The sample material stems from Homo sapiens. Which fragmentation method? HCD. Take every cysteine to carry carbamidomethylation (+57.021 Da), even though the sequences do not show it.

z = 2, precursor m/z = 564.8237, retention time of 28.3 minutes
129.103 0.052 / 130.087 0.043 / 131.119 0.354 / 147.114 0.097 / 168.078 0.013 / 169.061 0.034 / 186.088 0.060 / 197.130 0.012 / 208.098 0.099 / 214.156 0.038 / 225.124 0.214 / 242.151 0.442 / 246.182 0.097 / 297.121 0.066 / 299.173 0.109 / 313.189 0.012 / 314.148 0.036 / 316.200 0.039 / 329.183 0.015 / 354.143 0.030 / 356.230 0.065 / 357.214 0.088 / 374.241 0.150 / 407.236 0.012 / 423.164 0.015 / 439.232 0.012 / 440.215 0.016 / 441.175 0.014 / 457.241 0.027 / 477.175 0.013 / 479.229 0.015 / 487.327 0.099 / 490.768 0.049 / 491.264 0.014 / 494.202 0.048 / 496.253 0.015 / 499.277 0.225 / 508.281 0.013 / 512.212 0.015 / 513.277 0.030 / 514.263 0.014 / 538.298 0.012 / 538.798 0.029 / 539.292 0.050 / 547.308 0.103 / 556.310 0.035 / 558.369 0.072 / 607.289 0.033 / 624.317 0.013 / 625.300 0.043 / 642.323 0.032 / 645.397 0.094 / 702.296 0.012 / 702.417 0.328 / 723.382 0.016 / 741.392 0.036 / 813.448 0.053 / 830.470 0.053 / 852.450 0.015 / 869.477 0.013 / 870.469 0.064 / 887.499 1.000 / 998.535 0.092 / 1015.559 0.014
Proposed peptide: LQGQGSAIQVK
Chance of being right: 99%
Modified residues: none; Matched intensity: 75%; Bonds covered: 10 of 10; Protein match: Ectodysplasin-A (EDA, Q92838); Residues: 253-263; Measured neutral mass: 1127.633 Da; Residues the ladder does not order: none
Matched peaks: 129.103 y1-H2O | 130.087 y1-NH3 | 147.114 y1 | 186.088 internal QG | 214.156 a2 | 225.124 b2-NH3 | 242.151 b2 | 246.182 y2 | 299.173 b3 | 313.189 internal AIQ | 314.148 internal QGQ | 329.183 internal GSAI | 356.230 y3-H2O | 357.214 y3-NH3 | 374.241 y3 | 487.327 y4 | 499.277 y10-H2O^2+ | 508.281 y10^2+ | 556.310 precursor-NH3^2+ | 558.369 y5 | 624.317 b7-H2O | 625.300 b7-NH3 | 642.323 b7 | 645.397 y6 | 702.417 y7 | 813.448 y8-NH3 | 830.470 y8 | 870.469 y9-NH3 | 887.499 y9 | 998.535 y10-NH3 | 1015.559 y10